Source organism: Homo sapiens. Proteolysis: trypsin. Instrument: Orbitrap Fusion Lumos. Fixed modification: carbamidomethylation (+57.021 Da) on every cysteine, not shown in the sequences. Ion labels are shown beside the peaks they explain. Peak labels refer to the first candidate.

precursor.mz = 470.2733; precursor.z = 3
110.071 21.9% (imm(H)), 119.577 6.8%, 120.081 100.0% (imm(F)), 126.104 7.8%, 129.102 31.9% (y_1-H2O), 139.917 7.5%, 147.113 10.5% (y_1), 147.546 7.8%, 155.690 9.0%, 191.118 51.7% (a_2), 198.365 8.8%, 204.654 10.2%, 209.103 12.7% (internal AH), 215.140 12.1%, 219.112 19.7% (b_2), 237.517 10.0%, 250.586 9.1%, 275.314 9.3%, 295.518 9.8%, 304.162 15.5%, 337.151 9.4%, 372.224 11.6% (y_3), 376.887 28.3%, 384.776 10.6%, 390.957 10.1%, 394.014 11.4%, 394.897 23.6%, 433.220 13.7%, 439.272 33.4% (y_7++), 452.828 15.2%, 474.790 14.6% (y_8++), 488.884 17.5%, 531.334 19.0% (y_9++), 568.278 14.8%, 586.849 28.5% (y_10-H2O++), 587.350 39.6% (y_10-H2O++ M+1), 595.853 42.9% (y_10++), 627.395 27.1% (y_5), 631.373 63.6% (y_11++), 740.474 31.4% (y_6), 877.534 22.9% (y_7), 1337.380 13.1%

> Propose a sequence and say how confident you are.
FAELAHLVRPQK, confident, 99%

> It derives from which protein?
Huntingtin (HTT, P42858), residues 190 to 201.

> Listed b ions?
b2.

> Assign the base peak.
m/z 120.081 represents imm(F), namely the immonium ion of phenylalanine.